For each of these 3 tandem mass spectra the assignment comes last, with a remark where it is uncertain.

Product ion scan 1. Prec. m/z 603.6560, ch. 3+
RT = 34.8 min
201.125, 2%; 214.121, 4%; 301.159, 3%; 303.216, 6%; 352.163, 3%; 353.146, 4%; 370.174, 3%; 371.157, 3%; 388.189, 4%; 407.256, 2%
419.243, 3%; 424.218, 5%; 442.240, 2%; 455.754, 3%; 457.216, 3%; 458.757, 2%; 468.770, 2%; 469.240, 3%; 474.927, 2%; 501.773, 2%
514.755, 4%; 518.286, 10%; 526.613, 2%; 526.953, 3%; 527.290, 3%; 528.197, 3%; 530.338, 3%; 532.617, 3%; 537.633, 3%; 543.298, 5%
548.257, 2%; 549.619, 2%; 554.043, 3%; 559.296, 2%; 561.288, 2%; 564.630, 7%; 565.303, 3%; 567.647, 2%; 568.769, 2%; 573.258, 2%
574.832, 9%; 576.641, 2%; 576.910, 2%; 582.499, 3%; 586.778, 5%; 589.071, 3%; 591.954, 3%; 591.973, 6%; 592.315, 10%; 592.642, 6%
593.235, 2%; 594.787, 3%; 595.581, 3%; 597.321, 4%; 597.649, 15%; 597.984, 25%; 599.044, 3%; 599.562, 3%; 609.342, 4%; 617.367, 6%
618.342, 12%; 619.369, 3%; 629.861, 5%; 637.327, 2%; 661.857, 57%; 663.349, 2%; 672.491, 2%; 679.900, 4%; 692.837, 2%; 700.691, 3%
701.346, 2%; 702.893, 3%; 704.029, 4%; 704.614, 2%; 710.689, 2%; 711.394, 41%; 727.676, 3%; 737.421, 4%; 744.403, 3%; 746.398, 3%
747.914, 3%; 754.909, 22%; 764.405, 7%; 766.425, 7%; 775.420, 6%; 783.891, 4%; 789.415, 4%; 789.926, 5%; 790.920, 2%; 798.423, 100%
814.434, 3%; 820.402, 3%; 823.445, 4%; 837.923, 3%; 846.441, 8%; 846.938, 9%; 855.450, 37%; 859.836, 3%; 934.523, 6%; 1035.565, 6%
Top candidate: VNSSVSSLTGLM[Oxidation]SNIRK (prob. 0.99)
Annotated peaks: 303.216 y2, 530.338 y4, 617.367 y5, 764.405 y6, 934.523 y8, 1035.565 y9, 518.286 y9(2+), 574.832 y10(2+), 618.342 y11(2+), 661.857 y12(2+), 711.394 y13(2+), 754.909 y14(2+), 798.423 y15(2+), 532.617 y15(3+), 855.450 y16(2+), 214.121 b2, 388.189 b4, 746.398 y6-18, 458.757 y8-18(2+), 609.342 y11-18(2+), 629.861 y12-64(2+), 702.893 y13-17(2+), 766.425 y15-64(2+), 789.415 y15-18(2+), 789.926 y15-17(2+), 823.445 y16-64(2+), 846.441 y16-18(2+), 846.938 y16-17(2+), 370.174 b4-18, 371.157 b4-17, 469.240 b5-18, 597.649 prec-18(3+), 597.984 prec-17(3+), 201.125 int. SL

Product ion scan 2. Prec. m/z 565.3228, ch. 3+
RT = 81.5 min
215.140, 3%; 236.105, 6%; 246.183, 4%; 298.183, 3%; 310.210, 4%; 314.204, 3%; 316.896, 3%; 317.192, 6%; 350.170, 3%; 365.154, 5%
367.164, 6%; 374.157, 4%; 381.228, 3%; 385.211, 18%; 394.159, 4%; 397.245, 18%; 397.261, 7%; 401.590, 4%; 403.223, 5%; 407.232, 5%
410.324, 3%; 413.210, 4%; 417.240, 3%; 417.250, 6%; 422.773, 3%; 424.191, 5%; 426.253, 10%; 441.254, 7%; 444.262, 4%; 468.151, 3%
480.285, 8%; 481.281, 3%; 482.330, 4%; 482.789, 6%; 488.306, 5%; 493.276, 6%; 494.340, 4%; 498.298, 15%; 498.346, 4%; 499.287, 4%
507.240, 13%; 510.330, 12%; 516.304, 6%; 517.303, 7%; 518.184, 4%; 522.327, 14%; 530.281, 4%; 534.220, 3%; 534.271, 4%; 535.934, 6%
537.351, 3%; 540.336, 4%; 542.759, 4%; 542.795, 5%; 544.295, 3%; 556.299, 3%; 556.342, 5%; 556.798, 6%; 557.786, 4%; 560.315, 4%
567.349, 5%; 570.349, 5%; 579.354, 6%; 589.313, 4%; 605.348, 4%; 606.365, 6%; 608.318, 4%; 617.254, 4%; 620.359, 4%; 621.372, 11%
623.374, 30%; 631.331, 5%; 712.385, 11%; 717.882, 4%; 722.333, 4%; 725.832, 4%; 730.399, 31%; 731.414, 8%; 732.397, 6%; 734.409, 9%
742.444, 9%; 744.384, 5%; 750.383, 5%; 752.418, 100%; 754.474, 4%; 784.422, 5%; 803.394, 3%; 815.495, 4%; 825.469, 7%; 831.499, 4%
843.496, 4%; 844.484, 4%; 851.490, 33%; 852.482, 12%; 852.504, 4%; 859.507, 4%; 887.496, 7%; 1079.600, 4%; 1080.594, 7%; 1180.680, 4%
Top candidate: TVTTLVN[Deamidated]LVETYIVK (prob. 0.99)
Annotated peaks: 246.183 y2, 522.327 y4, 623.374 y5, 752.418 y6, 851.490 y7, 426.253 y7(2+), 482.789 y8(2+), 1079.600 y9, 403.223 b4, 516.304 b5, 730.399 b7, 843.496 b8, 734.409 y6-18, 417.240 y7-18(2+), 385.211 b4-18, 498.298 b5-18, 712.385 b7-18, 825.469 b8-18, 488.306 a5, 215.140 int. TL, 394.159 int. ETY

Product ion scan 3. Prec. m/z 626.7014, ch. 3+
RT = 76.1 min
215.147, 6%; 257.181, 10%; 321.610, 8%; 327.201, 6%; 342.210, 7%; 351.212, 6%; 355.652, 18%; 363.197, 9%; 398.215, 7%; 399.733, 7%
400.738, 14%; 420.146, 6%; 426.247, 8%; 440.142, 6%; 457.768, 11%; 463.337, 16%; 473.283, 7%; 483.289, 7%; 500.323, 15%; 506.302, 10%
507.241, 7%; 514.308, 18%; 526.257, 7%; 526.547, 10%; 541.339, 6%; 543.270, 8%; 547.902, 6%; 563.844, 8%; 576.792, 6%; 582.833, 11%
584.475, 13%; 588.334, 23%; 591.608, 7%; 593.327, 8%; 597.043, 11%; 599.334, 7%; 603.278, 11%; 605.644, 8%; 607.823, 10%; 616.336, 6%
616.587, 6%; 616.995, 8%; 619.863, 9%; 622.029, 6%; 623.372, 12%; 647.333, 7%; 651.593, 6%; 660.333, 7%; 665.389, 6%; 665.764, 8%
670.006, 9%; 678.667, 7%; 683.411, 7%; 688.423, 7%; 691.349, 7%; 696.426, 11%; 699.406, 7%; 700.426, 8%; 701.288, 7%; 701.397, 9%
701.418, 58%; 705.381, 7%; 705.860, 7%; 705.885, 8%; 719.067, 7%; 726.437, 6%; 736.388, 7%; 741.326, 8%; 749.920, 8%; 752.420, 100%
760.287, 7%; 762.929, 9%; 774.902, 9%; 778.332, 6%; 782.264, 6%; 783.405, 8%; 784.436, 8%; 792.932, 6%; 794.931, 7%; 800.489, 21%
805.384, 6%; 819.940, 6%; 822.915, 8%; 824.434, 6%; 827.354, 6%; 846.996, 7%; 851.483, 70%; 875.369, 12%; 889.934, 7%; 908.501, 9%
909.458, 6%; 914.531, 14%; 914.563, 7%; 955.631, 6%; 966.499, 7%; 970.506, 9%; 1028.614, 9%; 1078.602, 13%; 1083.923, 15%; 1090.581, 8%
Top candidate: K[Carbamidomethyl]TVTTLVNLVETYIVK (prob. 0.35); or [Carbamidomethyl]-KTVTTLVNLVETYIVK (prob. 0.25)
The doubt is over which residue is modified.
Annotated peaks for the leading candidate: 623.372 y5, 752.420 y6, 851.483 y7, 426.247 y7(2+), 1078.602 y9, 846.996 y15(2+), 588.334 b5, 701.418 b6, 351.212 b6(2+), 800.489 b7, 914.531 b8, 457.768 b8(2+), 514.308 b9(2+), 563.844 b10(2+), 683.411 b6-18, 342.210 b6-18(2+), 619.863 b11-17(2+), 327.201 int. LVN, 507.241 int. ETYI

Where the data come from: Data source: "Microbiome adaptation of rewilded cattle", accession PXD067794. The sample is from Bos taurus. The study examines the gut microbiome of a herd of rewilded cattle foraging on forest plants, grasses and seaweeds, using metagenomics, metaproteomics and plant DNA sequencing. Faecal samples from one collection period were analysed by metaproteomics to see which forages are digested and how microbial functions look. The sample: material: feces; setting: rewilded free-ranging herd, forest and coastal foraging; extract: microbial cell protein, in-gel tryptic digest. Digestion protease: trypsin. MS instrument: timsTOF Pro.